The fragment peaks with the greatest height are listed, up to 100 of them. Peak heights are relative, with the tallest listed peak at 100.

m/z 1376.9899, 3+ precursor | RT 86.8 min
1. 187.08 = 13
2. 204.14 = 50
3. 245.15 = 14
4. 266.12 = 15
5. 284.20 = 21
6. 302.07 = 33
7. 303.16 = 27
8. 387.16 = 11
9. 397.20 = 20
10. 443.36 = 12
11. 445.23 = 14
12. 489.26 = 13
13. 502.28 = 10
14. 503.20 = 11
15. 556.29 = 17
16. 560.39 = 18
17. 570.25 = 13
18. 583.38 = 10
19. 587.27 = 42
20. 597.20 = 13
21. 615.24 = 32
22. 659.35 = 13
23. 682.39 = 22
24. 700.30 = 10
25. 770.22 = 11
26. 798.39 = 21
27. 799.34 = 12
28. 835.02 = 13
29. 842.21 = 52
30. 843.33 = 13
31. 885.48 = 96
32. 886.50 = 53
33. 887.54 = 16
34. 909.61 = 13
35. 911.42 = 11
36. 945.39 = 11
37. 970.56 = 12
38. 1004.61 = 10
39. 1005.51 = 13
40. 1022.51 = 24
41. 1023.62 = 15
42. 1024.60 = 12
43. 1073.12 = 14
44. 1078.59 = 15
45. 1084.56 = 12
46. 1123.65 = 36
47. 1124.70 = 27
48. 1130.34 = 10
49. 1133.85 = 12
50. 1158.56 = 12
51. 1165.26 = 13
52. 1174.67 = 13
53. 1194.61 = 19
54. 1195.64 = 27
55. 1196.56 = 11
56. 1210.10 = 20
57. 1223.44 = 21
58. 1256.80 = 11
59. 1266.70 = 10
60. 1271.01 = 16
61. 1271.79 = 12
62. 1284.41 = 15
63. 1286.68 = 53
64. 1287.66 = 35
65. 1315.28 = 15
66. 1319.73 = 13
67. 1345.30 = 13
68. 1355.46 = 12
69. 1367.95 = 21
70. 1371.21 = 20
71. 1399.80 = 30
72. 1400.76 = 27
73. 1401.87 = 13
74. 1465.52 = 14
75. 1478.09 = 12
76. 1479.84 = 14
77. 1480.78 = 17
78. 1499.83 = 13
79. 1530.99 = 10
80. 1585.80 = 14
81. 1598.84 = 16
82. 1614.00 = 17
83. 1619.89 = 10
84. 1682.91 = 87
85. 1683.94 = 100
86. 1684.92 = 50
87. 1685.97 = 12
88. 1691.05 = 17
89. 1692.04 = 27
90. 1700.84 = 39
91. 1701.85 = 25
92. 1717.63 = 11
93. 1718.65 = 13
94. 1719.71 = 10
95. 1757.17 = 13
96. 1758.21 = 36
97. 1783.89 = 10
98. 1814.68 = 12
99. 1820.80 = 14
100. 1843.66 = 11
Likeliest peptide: AEDEGIICVEGMAGGAVHIDYNCVPSVIYTHPEVAWVGK - 90%
Modifications: none
Formula: C183H278N46O57S3
Theoretical neutral mass: 4127.9431 Da
Precursor error: +1.2 ppm
Intensity explained: 50%
Backbone bonds with an ion: 16 of 38
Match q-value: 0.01
Order not shown by the fragments: A1-E4, I7-H18, I19-C23, S26-V27, P32-E33, W36-V37, G38-K39
Ion assignments: 204.14 = y2 +GK | 489.26 = y4 +WV | 245.15 = y4²⁺ | 560.39 = y5 +A | 659.35 = y6 +V | 885.48 = y8 +PE | 443.36 = y8²⁺ | 1022.51 = y9 +H | 1123.65 = y10 +T | 1286.68 = y11 +Y | 1399.80 = y12 +I | 1585.80 = y14 +SV | 1682.91 = y15 +P | 842.21 = y15²⁺ | 1195.64 = y21²⁺ | 1758.21 = y33²⁺ | 1814.68 = y34²⁺ +I | 445.23 = b4 | 502.28 = b5 +G | 615.24 = b6 +I | 1174.67 = b23²⁺ | 1820.80 = b35²⁺ | 187.08 = y2-NH3 | 1480.78 = y13-H2O | 587.27 = a6 | 1005.51 = y9-NH3 or y28³⁺ | 1371.21 = precursor-H2O³⁺ | 886.50 = y8 M+1 | 1023.62 = y9 M+1 | 1124.70 = y10 M+1 | 1287.66 = y11 M+1 | 1400.76 = y12 M+1 | 1683.94 = y15 M+1

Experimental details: The origin of the sample is Homo sapiens. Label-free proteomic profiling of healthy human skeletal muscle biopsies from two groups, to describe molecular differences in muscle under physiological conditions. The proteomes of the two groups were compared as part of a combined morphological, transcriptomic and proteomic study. Sample details: material: skeletal muscle biopsy; clinical group: healthy (no neuromuscular disorder); extract: whole tissue protein lysate, tryptic digest. Peptides were generated by digestion with trypsin. For these measurements the instrument was Orbitrap Fusion Lumos and fragmentation was done by HCD. MS2 resolution: low (0.5 m/z tolerance).